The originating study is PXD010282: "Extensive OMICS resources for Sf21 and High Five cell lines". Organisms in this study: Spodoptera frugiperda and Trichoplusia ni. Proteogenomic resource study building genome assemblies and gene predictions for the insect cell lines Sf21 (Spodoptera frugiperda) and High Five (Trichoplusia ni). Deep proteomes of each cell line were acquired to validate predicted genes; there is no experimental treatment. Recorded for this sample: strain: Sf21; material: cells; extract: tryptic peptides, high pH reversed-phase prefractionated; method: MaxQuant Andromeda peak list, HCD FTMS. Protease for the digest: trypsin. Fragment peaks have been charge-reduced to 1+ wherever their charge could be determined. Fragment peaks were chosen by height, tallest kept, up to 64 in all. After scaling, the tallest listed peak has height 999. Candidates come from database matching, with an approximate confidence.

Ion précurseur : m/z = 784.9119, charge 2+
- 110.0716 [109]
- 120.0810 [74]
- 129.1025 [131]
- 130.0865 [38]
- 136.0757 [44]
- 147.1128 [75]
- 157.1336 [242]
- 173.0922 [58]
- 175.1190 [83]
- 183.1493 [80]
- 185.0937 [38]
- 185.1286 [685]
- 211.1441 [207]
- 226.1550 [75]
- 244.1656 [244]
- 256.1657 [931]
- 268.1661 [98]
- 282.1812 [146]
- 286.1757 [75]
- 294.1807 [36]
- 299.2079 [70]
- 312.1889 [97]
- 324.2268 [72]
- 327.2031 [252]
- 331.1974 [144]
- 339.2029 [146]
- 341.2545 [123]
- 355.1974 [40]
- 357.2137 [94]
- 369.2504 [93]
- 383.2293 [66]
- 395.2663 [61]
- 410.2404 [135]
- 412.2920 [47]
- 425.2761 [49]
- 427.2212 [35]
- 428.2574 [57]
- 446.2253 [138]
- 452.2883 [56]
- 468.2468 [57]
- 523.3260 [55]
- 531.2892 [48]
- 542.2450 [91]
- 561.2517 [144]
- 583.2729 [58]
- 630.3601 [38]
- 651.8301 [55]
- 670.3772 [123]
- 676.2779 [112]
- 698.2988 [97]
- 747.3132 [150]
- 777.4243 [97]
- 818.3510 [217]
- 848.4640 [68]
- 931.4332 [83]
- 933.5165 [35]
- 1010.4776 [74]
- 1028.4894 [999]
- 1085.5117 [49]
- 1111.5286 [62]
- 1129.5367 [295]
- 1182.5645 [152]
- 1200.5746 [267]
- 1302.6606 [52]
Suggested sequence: LAALATPLAADDDSPK (confidence 99%)
Formula: C68H113N17O25 | Calculated mass: 1567.8094 Da | Backbone bonds with an ion: 14 of 15 | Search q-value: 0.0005
Peak labels: 1028.4894 is y10+, 256.1657 is b3+, 185.1286 is b2+, 1129.5367 is y11+, 1200.5746 is y12+, 327.2031 is AALA internal, 244.1656 is y2+, 157.1336 is a2+, 818.3510 is y8+, 211.1441 is PL internal, 1182.5645 is y12-H2O+, 747.3132 is y7+, 282.1812 is PLA internal, 331.1974 is y3+, 561.2517 is y5+, 446.2253 is y4+, 129.1025 is y1-H2O+, 341.2545 is a4+, 676.2779 is y6+, 268.1661 is LAT-H2O internal, 312.1889 is TPL internal, 357.2137 is ALAT internal, 369.2504 is b4+, 931.4332 is y9+, 183.1493 is PL-CO internal, 226.1550 is y2-H2O+, 147.1128 is y1+, 286.1757 is LAT internal, 1010.4776 is y10-H2O+, 383.2293 is LATP internal, 1111.5286 is y11-H2O+, 173.0922 is AT internal, 583.2729 is PLAADD internal, 468.2468 is PLAAD internal, 523.3260 is b6-H2O+, 185.0937 is SP internal, 130.0865 is y1-NH3+, 294.1807 is TPL-H2O internal